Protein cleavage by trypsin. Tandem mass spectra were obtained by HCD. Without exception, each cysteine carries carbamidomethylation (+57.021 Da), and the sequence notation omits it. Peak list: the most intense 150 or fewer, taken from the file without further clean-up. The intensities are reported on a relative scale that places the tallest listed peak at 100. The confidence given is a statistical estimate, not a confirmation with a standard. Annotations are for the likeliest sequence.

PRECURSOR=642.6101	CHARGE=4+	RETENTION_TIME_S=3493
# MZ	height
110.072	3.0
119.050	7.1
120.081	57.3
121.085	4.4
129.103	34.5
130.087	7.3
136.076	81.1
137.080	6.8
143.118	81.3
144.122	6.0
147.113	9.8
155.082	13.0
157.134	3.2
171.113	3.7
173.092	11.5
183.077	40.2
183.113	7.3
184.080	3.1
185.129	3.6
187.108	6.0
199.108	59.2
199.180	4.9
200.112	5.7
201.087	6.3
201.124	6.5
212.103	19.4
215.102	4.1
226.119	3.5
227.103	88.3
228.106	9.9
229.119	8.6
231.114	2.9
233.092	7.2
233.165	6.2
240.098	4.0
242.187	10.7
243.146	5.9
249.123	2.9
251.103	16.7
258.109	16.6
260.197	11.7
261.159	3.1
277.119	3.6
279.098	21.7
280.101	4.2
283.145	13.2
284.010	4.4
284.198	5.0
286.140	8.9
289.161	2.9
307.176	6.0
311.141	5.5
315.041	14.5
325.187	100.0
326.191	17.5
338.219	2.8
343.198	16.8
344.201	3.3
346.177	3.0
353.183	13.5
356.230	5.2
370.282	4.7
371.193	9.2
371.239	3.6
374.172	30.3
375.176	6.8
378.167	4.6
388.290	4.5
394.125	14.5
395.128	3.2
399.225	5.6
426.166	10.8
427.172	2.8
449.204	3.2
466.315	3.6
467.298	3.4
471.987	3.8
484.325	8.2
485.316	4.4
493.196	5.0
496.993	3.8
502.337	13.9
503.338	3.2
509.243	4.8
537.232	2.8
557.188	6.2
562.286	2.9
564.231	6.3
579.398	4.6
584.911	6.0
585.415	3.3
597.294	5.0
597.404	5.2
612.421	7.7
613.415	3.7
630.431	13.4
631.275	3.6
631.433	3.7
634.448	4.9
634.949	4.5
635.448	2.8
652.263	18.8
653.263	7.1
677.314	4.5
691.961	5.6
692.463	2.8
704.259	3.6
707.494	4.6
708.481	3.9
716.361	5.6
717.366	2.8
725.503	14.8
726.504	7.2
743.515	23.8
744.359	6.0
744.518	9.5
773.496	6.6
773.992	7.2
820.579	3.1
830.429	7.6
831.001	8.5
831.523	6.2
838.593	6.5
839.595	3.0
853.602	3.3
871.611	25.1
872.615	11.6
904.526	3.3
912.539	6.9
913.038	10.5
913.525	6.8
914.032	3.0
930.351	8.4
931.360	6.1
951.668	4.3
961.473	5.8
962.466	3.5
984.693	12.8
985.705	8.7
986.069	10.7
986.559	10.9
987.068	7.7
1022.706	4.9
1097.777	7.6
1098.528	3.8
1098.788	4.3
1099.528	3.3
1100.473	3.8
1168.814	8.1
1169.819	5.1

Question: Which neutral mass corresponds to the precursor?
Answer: The m/z less the proton mass (1.00728), all multiplied by 4, is 2566.411 Da.

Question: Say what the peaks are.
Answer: 147.113 (y1), 260.197 (y2), 388.290 (y3), 502.337 (y4), 630.431 (y5), 743.515 (y6), 871.611 (y7), 984.693 (y8), 1097.777 (y9), 1168.814 (y10), 584.911 (y10^2+), 634.448 (y11^2+), 691.961 (y12^2+), 773.496 (y13^2+), 831.001 (y14^2+), 912.539 (y15^2+), 986.069 (y16^2+), 201.087 (b2), 258.109 (b3), 371.193 (b4), 597.294 (b6), 744.359 (b7), 129.103 (y1-H2O), 130.087 (y1-NH3), 242.187 (y2-H2O), 370.282 (y3-H2O), 484.325 (y4-H2O), 183.077 (b2-H2O), 240.098 (b3-H2O), 353.183 (b4-H2O), 173.092 (a2), 343.198 (a4), 716.361 (a7), 284.198 (internal VAL), 286.140 (internal DVA), 356.230 (internal LKN), 371.239 (internal KNK), 374.172 (internal PEF), 378.167 (internal YDV), 394.125 (internal DYD), 399.225 (internal DVAL), 426.166 (internal FYD), 449.204 (internal YDVA), 493.196 (internal DYDV), 537.232 (internal PEFY), 557.188 (internal YDYD), 652.263 (internal PEFYD), 120.081 (F immonium), 136.076 (Y immonium), 121.085 (F immonium 13C), 137.080 (Y immonium 13C), 184.080 (b2-H2O 13C), 344.201 (a4 13C), 375.176 (internal PEF 13C), 395.128 (internal DYD 13C), 427.172 (internal FYD 13C), 503.338 (y4 13C), 585.415 (y10^2+ 13C), 631.433 (y5 13C), 634.949 (y11^2+ 13C), 635.448 (y11^2+ 13C2), 653.263 (internal PEFYD 13C), 692.463 (y12^2+ 13C), 717.366 (a7 13C), 744.518 (y6 13C), 773.992 (y13^2+ 13C), 872.615 (y7 13C), 913.038 (y15^2+ 13C), 985.705 (y8 13C), 1098.788 (y9 13C), 1169.819 (y10 13C)

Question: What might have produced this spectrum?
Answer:
* EAGIPEFYDYDVALIKLKNKLK - 0.99

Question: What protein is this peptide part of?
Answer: Complement factor B (CFB, P00751), residues 566 to 587.